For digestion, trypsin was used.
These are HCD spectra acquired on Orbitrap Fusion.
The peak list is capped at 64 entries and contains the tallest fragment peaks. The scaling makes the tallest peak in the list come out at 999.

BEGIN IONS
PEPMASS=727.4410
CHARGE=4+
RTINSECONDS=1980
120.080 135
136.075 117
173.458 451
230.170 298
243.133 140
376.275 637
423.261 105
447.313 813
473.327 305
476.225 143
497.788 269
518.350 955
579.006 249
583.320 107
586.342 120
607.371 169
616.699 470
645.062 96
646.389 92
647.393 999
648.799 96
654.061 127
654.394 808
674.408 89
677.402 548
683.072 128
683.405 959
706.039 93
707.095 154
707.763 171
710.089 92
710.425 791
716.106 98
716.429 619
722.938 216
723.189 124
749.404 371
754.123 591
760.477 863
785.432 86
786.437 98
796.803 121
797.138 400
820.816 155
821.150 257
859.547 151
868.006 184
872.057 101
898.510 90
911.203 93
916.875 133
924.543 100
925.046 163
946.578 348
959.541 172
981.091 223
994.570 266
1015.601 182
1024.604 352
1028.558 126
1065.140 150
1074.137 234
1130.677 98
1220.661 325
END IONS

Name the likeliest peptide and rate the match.
(tmt)-EK(tmt)EFGDK(tmt)VNLLSVLEAAK(tmt), high

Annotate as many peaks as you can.
| m/z | ion |
|---|---|
| 120.080 | imm. F |
| 230.170 | tag ion |
| 243.133 | internal-LE |
| 376.275 | y1 |
| 423.261 | b3 2+ |
| 447.313 | y2 |
| 518.350 | y3 |
| 579.006 | b9 3+ |
| 616.699 | b10 3+ |
| 647.393 | y4 |
| 654.394 | b11 3+ |
| 683.405 | b12 3+ |
| 716.429 | b13 3+ |
| 722.938 | prec-H2O 4+ |
| 723.189 | prec-NH3 4+ |
| 754.123 | b14 3+ |
| 760.477 | y5 |
| 797.138 | b15 3+ |
| 820.816 | b16 3+ |
| 821.150 | b16 3+ isotope |
| 859.547 | y6 |
| 868.006 | b9 2+ |
| 872.057 | y12 2+ |
| 924.543 | b10 2+ |
| 925.046 | b10 2+ isotope |
| 946.578 | y7 |
| 981.091 | b11 2+ |
| 1015.601 | b12-H2O 2+ |
| 1024.604 | b12 2+ |
| 1065.140 | b13-H2O 2+ |
| 1074.137 | b13 2+ |
| 1130.677 | b14 2+ |

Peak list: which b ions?
b3, b9, b10, b11, b12, b13, b14, b15 and b16.

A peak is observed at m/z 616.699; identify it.
It is b10 3+ at m/z 616.699: the first 10 residues (EKEFGDKVNL), charge 3+.

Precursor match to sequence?
Since the calculated m/z is 727.4398, the error works out to +1.7 ppm.